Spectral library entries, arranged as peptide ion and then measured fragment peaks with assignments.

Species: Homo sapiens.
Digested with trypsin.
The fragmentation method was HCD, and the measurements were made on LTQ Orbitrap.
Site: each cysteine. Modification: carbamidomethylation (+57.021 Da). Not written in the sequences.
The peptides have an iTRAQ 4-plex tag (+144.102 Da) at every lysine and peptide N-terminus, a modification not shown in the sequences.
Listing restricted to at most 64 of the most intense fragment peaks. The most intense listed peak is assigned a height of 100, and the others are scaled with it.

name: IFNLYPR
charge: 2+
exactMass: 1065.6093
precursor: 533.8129
m/z (Th)|Abundance|Annotation
101.088|15|
103.054|27|
110.071|30|
112.087|6|imm. R-NH3
120.081|51|imm. F
122.071|5|
130.065|19|
132.081|22|
136.076|11|imm. Y
140.082|18|
142.065|8|
145.108|26|whole tag
145.113|16|
157.108|5|y1-H2O
158.092|16|y1-NH3
159.091|10|
163.120|19|
167.093|20|
173.531|5|
175.119|29|y1
217.097|4|
228.182|5|
230.201|6|a1
255.145|9|y2-NH3
258.195|7|b1
262.118|9|int(FN)
272.172|18|y2
291.215|62|
301.200|5|
348.237|6|
351.723|7|
375.203|4|int(FNL)
388.267|11|
390.209|8|
390.284|9|
402.247|9|
404.300|12|
405.262|5|b2
418.209|7|y3-NH3
435.235|27|y3
446.280|5|
448.216|18|
477.294|5|
482.285|4|
482.752|5|
491.311|6|a3
498.932|10|
499.266|7|
501.317|8|
516.252|15|
519.307|38|b3
523.545|7|
525.301|7|precursor-NH3++
548.320|22|y4
556.288|5|
591.323|8|
604.398|9|a4
632.391|36|b4
645.333|7|y5-NH3
660.345|6|
662.364|41|y5
809.430|100|y6
820.399|7|
922.514|44|
//
Estimated probability: 0.99

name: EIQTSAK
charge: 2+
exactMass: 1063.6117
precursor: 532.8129
m/z (Th)|Abundance|Annotation
101.088|17|
141.102|5|
142.086|6|
145.108|50|whole tag
148.881|5|
163.118|5|
175.119|10|
218.161|6|
228.183|5|
246.156|24|a1
246.193|7|
260.137|5|
274.152|30|b1
291.214|100|y1
304.161|7|
348.236|7|
362.252|44|y2
387.235|29|b2
388.268|9|
392.263|5|
402.211|5|
402.245|26|
404.262|6|
404.299|8|
405.260|8|
420.257|20|
423.753|12|
431.273|4|y3-H2O
449.284|59|y3
457.748|8|
459.290|5|
462.227|6|
462.727|8|
463.229|15|
473.285|9|
474.282|5|
487.300|10|a3
488.296|5|
491.332|11|
501.773|5|
502.313|21|
506.307|5|
510.264|6|
510.801|6|
514.799|5|
515.294|43|b3
523.808|38|precursor-H2O++
550.332|70|y4
574.295|11|
598.333|9|b4-H2O
616.342|5|b4
643.354|5|
644.338|6|
645.340|11|
660.380|13|y5-H2O
661.364|28|y5-NH3
678.391|25|y5
685.364|7|b5-H2O
732.407|9|
791.474|38|y6
819.441|5|
902.502|7|
903.500|8|
920.514|28|
//
Estimated probability: 0.99